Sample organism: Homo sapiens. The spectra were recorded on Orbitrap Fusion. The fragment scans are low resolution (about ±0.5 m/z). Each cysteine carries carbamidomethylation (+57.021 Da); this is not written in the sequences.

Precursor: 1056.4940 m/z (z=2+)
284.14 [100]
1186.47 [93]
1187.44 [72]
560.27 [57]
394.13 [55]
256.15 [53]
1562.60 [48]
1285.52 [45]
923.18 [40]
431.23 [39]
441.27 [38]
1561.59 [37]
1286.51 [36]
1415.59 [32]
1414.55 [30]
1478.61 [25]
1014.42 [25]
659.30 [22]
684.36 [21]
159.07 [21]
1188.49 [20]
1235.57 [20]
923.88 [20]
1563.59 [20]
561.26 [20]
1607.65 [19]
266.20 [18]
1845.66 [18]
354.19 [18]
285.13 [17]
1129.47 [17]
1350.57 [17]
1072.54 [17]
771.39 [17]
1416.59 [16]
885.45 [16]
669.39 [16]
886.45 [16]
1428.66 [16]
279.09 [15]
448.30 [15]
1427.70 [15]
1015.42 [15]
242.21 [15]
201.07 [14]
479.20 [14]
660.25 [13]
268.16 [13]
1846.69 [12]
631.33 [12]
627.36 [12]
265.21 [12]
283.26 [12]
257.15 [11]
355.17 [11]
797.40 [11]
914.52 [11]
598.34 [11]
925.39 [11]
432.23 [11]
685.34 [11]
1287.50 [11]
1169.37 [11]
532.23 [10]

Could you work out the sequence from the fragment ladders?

The neutral mass is 2110.973 Da for the 2+ precursor at m/z 1056.4940.

With water plus a proton (19.018) as the starting point, the y ladder from the C-terminus reads:
y2 283.26: +264.24 = possibly T + Y (order not shown)
y3 354.19: +70.93 = A
y4 441.27: +87.08 = S
y5 627.36: +186.09 = W
y6 684.36: +57.00 = G
y7 771.39: +87.03 = S
y8 885.45: +114.06 = N
y9 1014.42: +128.97 = E
y10 1129.47: +115.05 = D
y11 1186.47: +57.00 = G
y12 1285.52: +99.05 = V
y13 1414.55: +129.03 = E
y14 1561.59: +147.04 = F
Difference between MH+ and the last y ion: 550.39 = a gap (residues unknown)

b fragments, read from the N-terminus, starting with one proton (1.007):
b? 268.16: +267.15 = a gap (residues unknown)
b? 1428.66: +1160.50 = a gap (residues unknown)

b 268.16 plus y 1561.59 differs from the neutral mass plus two protons by 283.24 = possibly P + W (order not shown)

Reading, N- to C-terminus: [gap 267.15][gap 283.24]FEVGDENSGWSA[gap 264.24] (unresolved stretches are given as masses).

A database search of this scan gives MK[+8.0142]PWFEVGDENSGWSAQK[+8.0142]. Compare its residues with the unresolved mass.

- MK[+8.0142]: calculated 267.150, observed 267.15
- PW: calculated 283.132, observed 283.24
- QK[+8.0142]: calculated 264.168, observed 264.24
The whole peptide comes to 2110.975 Da, against 2110.973 measured.

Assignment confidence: secure, 99%
Annotated peaks: 159.07 = imm. W, 265.21 = y2-H2O, 266.20 = y2-NH3, 268.16 = b2, 283.26 = y2, 354.19 = y3, 441.27 = y4, 627.36 = y5, 684.36 = y6, 685.34 = y6 iso1, 771.39 = y7, 885.45 = y8, 923.18 = y16++, 1014.42 = y9, 1015.42 = y9 iso1, 1129.47 = y10, 1169.37 = y11-NH3, 1186.47 = y11, 1187.44 = y11 iso1, 1285.52 = y12, 1286.51 = y12 iso1, 1414.55 = y13, 1415.59 = y13 iso1, 1428.66 = b12, 1561.59 = y14